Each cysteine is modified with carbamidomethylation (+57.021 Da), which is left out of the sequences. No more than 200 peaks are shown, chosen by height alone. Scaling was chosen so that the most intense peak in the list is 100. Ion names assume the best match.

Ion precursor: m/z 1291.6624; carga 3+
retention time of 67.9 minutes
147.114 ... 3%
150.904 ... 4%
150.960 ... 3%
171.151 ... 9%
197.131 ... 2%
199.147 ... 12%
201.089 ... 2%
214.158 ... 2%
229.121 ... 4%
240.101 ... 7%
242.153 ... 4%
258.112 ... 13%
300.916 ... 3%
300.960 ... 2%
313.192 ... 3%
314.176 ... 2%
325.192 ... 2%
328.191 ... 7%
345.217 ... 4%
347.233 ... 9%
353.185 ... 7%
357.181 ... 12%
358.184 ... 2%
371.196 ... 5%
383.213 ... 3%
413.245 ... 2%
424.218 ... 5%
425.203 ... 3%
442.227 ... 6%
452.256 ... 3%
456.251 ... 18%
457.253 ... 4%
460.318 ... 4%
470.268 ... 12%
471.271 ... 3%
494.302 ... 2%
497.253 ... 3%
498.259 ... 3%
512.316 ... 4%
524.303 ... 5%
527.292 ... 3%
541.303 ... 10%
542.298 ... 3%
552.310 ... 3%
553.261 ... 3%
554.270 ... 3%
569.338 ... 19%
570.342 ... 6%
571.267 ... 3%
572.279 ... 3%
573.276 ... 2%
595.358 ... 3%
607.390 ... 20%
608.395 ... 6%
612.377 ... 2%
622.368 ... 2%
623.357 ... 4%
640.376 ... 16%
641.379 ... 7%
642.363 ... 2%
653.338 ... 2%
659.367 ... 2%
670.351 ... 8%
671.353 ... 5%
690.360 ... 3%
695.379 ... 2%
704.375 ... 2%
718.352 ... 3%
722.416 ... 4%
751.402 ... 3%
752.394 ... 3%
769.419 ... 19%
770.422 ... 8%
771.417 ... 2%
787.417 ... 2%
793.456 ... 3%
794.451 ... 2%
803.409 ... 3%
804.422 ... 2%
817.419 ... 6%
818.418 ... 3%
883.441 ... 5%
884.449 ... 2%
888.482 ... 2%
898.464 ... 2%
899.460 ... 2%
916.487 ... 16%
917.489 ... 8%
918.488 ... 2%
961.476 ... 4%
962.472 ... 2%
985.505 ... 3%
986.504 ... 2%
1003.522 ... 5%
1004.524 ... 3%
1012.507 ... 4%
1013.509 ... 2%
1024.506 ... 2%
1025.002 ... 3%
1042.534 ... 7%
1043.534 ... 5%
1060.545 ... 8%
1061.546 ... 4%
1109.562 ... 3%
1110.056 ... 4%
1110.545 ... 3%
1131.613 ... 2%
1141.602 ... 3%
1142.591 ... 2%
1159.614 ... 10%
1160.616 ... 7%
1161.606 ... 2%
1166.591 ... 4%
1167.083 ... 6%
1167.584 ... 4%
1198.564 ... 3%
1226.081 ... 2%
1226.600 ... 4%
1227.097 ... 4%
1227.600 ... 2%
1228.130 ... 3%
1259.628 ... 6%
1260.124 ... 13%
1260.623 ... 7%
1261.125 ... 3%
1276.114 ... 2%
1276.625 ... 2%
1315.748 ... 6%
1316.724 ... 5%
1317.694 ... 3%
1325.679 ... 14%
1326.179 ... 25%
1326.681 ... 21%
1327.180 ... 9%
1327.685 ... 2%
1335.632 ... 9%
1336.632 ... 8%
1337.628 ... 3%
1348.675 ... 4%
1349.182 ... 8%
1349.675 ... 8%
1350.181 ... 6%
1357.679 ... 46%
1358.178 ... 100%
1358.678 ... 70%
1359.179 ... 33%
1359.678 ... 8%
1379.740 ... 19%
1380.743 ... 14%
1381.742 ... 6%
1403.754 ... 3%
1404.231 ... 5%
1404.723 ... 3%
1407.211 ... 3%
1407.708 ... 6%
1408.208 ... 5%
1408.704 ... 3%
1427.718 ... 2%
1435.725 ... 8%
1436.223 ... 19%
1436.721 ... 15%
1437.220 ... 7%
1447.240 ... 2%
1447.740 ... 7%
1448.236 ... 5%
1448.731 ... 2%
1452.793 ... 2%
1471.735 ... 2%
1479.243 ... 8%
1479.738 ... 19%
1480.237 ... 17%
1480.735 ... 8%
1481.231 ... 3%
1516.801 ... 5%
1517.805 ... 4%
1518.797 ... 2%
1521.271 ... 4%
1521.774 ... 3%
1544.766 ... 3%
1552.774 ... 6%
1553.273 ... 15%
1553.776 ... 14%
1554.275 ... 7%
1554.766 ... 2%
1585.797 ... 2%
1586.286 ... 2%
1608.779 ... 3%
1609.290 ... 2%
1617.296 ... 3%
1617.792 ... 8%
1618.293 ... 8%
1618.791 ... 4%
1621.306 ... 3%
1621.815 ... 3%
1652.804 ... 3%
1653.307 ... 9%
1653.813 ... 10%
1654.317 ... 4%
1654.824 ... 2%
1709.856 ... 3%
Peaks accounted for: 147.114 is y1; 347.233 is y3; 460.318 is y4; 607.390 is y5; 722.416 is y6; 793.456 is y7; 527.292 is y9++; 1379.740 is y12; 1516.801 is y13; 1024.506 is y17++; 1109.562 is y19++; 1166.591 is y20++; 1259.628 is y21++; 1357.679 is y23++; 1407.211 is y24++; 1435.725 is y25++; 1479.243 is y26++; 1552.774 is y27++; 1617.296 is y28++; 199.147 is b2; 328.191 is b3; 456.251 is b4; 569.338 is b5; 640.376 is b6; 769.419 is b7; 916.487 is b8; 1003.522 is b9; 1060.545 is b10; 1159.614 is b11; 1315.748 is y12-CH4SO; 1452.793 is y13-CH4SO; 1325.679 is y23-CH4SO++; 1348.675 is y23-H2O++; 1349.182 is y23-NH3++; 1447.240 is y26-CH4SO++; 1608.779 is y28-NH3++; 552.310 is b5-NH3; 622.368 is b6-H2O; 751.402 is b7-H2O; 752.394 is b7-NH3; 985.505 is b9-H2O; 1042.534 is b10-H2O; 1141.602 is b11-H2O; 171.151 is a2; 612.377 is a6; 1131.613 is a11; 197.131 is int. VP; 201.089 is int. AE; 214.158 is int. QL-CO; 229.121 is int. VE; 240.101 is int. EQ-H2O; 242.153 is int. QL; 258.112 is int. EQ; 313.192 is int. QLA; 314.176 is int. LAE; 353.185 is int. EQL-H2O; 357.181 is int. VEQ; 371.196 is int. EQL; 383.213 is int. PVW; 470.268 is int. VEQL; 497.253 is int. PVWN; 358.184 is int. VEQ iso1; 457.253 is b4 iso1; 471.271 is int. VEQL iso1; 570.342 is b5 iso1; 608.395 is y5 iso1; 641.379 is b6 iso1; 770.422 is b7 iso1; 917.489 is b8 iso1; 918.488 is b8 iso2; 986.504 is b9-H2O iso1; 1004.524 is b9 iso1; 1025.002 is y17++ iso1; 1043.534 is b10-H2O iso1; 1061.546 is b10 iso1; 1110.056 is y19++ iso1; 1160.616 is b11 iso1; 1167.083 is y20++ iso1; 1167.584 is y20++ iso2; 1260.124 is y21++ iso1; 1260.623 is y21++ iso2; 1261.125 is y21++ iso3; 1326.179 is y23-CH4SO++ iso1; 1326.681 is y23-CH4SO++ iso2; 1327.180 is y23-CH4SO++ iso3; 1349.675 is y23-NH3++ iso1; 1350.181 is y23-NH3++ iso2; 1358.178 is y23++ iso1; 1358.678 is y23++ iso2; 1359.179 is y23++ iso3; 1380.743 is y12 iso1; 1381.742 is y12 iso2; 1407.708 is y24++ iso1; 1408.208 is y24++ iso2; 1408.704 is y24++ iso3; 1436.223 is y25++ iso1; 1436.721 is y25++ iso2; 1437.220 is y25++ iso3; 1447.740 is y26-CH4SO++ iso1; 1448.236 is y26-CH4SO++ iso2; 1448.731 is y26-CH4SO++ iso3; 1479.738 is y26++ iso1; 1480.237 is y26++ iso2; 1480.735 is y26++ iso3; 1517.805 is y13 iso1; 1518.797 is y13 iso2; 1553.273 is y27++ iso1; 1553.776 is y27++ iso2; 1554.275 is y27++ iso3; 1609.290 is y28-NH3++ iso1; 1617.792 is y28++ iso1; 1618.293 is y28++ iso2; 1618.791 is y28++ iso3
Possible sequences:
- VVEQLAEFSGVPVWNGLTDEWHPTQM(+15.99)IADFLTVK [almost certain, 99%]
Mods: oxidation on M26 | Molecular formula: C178H266N42O53S | Calculated mass: 3871.9131 Da | Error: +13.5 ppm | Share of listed intensity explained: 77% | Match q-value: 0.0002 | Source protein: Ornithine carbamoyltransferase (argF, A0AAW9K323) | Location: 115-148 | Measured neutral mass: 3871.965 Da | Order taken from the database: P12-V13, G16-L17, T18-W21, P23-Q25, M26-I27, T32-V33

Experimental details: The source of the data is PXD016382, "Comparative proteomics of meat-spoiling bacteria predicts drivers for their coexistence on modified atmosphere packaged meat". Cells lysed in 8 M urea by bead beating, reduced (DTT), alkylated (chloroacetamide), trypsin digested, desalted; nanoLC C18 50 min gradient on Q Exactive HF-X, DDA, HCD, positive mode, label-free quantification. Recorded for this sample: material: bacterial cells; medium: meat simulation medium; time: exponential growth phase. The proteins had been digested by trypsin. Measured on Q Exactive HF-X (HCD).